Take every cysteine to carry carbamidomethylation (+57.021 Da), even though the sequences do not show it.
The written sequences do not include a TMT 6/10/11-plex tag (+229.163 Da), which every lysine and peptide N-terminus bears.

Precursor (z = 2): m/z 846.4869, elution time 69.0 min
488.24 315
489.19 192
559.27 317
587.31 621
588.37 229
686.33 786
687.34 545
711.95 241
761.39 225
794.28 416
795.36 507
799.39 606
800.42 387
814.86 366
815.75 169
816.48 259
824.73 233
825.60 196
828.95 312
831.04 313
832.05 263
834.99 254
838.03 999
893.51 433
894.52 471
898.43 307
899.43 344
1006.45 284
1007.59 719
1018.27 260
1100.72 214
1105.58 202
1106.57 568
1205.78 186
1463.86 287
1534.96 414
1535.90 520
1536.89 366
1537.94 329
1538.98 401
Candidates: {"GGGSVVIVGSVAGFTR": 0.90}
Calculated monoisotopic mass: 1690.9569 Da
Precursor error: +1.4 ppm
Explained intensity: 33%
Cleavages seen: 5 of 15
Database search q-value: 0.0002
From protein: Dehydrogenase/reductase SDR family member 4 (Dhrs4, Q99LB2)
Location: 161-176
Precursor neutral mass: 1690.959 Da
Order not shown by the fragments: G1-S4, G9-R16
What each peak is: 794.28 is y8; 893.51 is y9; 1006.45 is y10; 1105.58 is y11; 488.24 is b4; 587.31 is b5; 686.33 is b6; 799.39 is b7; 898.43 is b8; 559.27 is a5; 588.37 is b5 isotope; 800.42 is b7 isotope

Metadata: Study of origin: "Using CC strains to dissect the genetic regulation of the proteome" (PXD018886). Species: Mus musculus. Sample conditions: material: liver; strain: Collaborative Cross inbred strains (mixed); mixed: 10 Collaborative Cross mice of both sexes plus pooled reference channel. Proteolysis: trypsin. Setup: Orbitrap Fusion Lumos, CID. Fragment tolerance: 0.5 m/z.